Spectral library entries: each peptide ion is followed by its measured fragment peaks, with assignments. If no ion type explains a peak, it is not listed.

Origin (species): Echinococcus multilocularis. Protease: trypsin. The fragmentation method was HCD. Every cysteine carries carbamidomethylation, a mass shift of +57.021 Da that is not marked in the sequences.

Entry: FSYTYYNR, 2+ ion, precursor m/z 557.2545
87.056 2 Imm-N
112.087 2 Imm-R-NH3
120.081 100 Imm-F
136.076 75 Imm-Y
158.092 3 y1-NH3
175.119 15 y1
207.113 25 a2
217.099 3 b2-H2O
235.108 10 b2
237.123 8 internal YT-CO
247.108 3 internal YT-H2O
265.118 6 internal YT
272.135 5 y2-NH3
289.162 3 y2
435.199 4 y3-NH3
452.226 12 y3
615.289 23 y4
716.336 29 y5
879.400 18 y6
948.422 2 y7-H2O
966.433 12 y7
How sure: 99%

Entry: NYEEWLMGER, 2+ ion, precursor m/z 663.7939
102.055 11 Imm-E
104.053 5 Imm-M
136.076 70 Imm-Y
158.092 5 y1-NH3
159.092 12 Imm-W
175.119 40 y1
187.070 4 internal GE
241.081 4 internal EE-H2O
250.118 100 a2
259.092 8 internal EE
261.087 17 b2-NH3
265.118 7 internal YE-CO
278.114 31 b2
293.112 7 internal YE
304.162 7 y2
344.157 6 y3-NH3
361.182 24 y3
389.144 4 b3-H2O
390.129 7 b3-NH3
407.157 20 b3
475.198 5 y4-NH3
492.224 40 y4
605.307 37 y5
791.387 53 y6
902.413 7 y7-H2O
920.429 50 y7
1031.457 11 y8-H2O
1049.470 64 y8
How sure: 99%

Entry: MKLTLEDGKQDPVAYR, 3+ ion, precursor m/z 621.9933
136.076 13 Imm-Y
158.093 4 y1-NH3
169.133 11 internal PV-CO
175.119 20 y1
186.124 10 internal GK
187.144 19 internal LT-CO
197.129 8 internal PV
215.140 15 internal LT
243.136 4 internal LE
260.143 14 b2
303.174 5 y5 2+
338.183 7 y2
355.215 5 b3-H2O
373.232 11 b3
409.221 9 y3
429.208 5 internal DGKQ
508.276 6 y9-H2O 2+
517.272 5 y9 2+
574.793 4 y10 2+
605.340 100 y5
630.311 8 b11 2+
630.803 5 y11-NH3 2+
639.307 6 y11 2+
695.848 10 y12 2+
720.366 16 y6
746.380 18 y13 2+
802.913 14 y14 2+
831.402 5 y7-NH3
848.424 19 y7
1033.542 11 y9
1148.562 10 y10
1277.602 5 y11
How sure: 99%

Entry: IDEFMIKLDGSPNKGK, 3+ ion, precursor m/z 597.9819
129.102 100 y1-H2O
130.087 12 y1-NH3
147.113 17 y1
201.123 43 a2
204.134 15 y2
229.118 40 b2
522.299 10 y10 2+
543.327 23 y5
687.379 25 y7
722.352 11 b13-NH3 2+
802.404 25 y8
839.925 12 y15 2+
840.432 14 y15 2+ 13C
915.488 35 y9
1043.584 27 y10
How sure: 99%

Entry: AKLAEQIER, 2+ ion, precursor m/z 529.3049
84.045 7 Imm-E-H2O
84.082 66 Imm-K-NH3
86.097 28 Imm-L/I
101.072 10 Imm-Q
102.055 4 Imm-E
158.092 5 y1-NH3
175.119 35 y1
183.114 9 b2-NH3
200.139 45 b2
295.213 16 b3-H2O
304.164 5 y2
313.223 18 b3
417.245 7 y3
485.274 5 y8-NH3 2+
493.784 15 y8 2+
545.303 23 y4
674.347 26 y5
745.385 75 y6
858.469 100 y7
How sure: 99%